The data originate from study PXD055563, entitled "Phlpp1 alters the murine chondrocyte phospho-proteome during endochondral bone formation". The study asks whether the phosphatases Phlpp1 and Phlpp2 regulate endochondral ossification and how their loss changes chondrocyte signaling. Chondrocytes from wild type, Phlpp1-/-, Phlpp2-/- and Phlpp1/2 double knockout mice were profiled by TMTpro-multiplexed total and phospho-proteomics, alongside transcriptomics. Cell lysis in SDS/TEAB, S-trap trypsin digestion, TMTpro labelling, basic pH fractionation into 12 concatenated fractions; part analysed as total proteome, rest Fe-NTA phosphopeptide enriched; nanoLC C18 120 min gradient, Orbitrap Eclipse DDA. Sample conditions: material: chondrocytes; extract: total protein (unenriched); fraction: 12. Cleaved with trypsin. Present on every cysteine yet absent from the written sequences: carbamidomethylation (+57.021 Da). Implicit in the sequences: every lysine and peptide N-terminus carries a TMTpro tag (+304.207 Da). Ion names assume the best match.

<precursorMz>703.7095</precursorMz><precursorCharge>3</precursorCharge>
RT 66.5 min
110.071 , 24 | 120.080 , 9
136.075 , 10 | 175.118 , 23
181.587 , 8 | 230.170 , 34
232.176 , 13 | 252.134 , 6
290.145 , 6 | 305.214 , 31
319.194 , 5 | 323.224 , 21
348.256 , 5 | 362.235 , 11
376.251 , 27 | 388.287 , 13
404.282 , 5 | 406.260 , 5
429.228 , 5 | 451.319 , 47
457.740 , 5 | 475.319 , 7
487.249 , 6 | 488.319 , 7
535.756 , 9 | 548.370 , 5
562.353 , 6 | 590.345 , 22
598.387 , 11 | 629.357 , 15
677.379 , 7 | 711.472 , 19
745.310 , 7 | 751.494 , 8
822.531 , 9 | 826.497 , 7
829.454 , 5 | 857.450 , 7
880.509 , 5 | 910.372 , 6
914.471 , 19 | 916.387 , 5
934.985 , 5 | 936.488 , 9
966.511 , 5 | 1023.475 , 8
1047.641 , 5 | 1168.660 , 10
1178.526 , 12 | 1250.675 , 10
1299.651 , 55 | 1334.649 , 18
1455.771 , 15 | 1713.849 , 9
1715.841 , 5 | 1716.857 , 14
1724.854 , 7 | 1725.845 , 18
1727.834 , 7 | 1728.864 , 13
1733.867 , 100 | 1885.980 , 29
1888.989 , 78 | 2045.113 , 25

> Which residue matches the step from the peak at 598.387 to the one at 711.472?
The spacing of 113.085 matches leucine or isoleucine (L/I), whose residue mass is 113.084.

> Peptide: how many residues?
It has 13 residues.

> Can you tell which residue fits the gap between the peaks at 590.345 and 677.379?
The interval measures 87.034 and matches serine (S), residue mass 87.032.

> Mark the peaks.
1733.867 (y12) | 451.319 (y1) | 305.214 (cleaved tag) | 376.251 (b1) | 590.345 (b3) | 711.472 (y3) | 1334.649 (b10-CH4SO) | 1455.771 (y10-CH4SO) | 598.387 (y2) | 120.080 (imm. F) | 475.319 (b2) | 826.497 (y4) | 677.379 (b4) | 562.353 (a3) | 348.256 (a1)

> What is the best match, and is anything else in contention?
{"AVDSSSM(ox)REDLFK": "very strong"}

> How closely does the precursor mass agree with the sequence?
The theoretical value, m/z 703.7096, yields a relative error of -0.1 ppm.